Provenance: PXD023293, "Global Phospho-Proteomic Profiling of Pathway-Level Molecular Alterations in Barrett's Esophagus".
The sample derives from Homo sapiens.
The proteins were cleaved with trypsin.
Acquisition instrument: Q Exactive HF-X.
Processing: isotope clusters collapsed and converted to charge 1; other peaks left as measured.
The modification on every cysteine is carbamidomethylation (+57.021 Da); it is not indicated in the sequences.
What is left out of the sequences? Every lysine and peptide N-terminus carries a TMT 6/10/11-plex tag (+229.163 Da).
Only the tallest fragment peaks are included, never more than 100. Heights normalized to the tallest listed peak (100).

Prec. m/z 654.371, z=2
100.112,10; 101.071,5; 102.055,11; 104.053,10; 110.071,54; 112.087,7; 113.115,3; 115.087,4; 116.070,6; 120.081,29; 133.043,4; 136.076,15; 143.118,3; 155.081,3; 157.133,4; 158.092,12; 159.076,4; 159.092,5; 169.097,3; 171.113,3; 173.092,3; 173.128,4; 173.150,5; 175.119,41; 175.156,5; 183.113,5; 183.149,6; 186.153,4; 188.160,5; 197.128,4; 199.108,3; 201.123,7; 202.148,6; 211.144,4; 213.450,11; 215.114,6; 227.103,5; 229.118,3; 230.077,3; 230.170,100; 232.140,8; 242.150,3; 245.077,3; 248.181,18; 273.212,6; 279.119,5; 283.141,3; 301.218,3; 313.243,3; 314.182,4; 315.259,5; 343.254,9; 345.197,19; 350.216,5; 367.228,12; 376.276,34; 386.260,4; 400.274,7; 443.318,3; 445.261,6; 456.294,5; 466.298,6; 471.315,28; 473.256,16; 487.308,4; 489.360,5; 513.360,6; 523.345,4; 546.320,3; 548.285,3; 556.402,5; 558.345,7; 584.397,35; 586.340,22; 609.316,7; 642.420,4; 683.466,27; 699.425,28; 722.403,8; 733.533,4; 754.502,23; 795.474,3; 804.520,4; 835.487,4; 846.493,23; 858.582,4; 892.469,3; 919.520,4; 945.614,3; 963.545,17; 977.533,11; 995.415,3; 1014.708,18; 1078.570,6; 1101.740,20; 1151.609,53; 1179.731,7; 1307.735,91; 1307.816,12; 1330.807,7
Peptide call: DQIIFMVGR - high, 99%
Mods: only the fixed ones | Matched intensity: 43%
Interpreted peaks: 175.119 is y1 +R, 232.140 is y2 +G, 609.316 is y5 +FMV, 722.403 is y6 +I, 835.487 is y7 +I, 963.545 is y8 +Q, 345.197 is b1 +D, 473.256 is b2 +Q, 586.340 is b3 +I, 699.425 is b4 +I, 846.493 is b5 +F, 977.533 is b6 +M, 158.092 is y1-NH3, 215.114 is y2-NH3, 314.182 is y3-NH3, 445.261 is a2, 558.345 is a3, 1307.735 is precursor, 101.071 is Q immonium, 104.053 is M immonium, 112.087 is R-NH3 immonium, 120.081 is F immonium, 230.170 is whole tag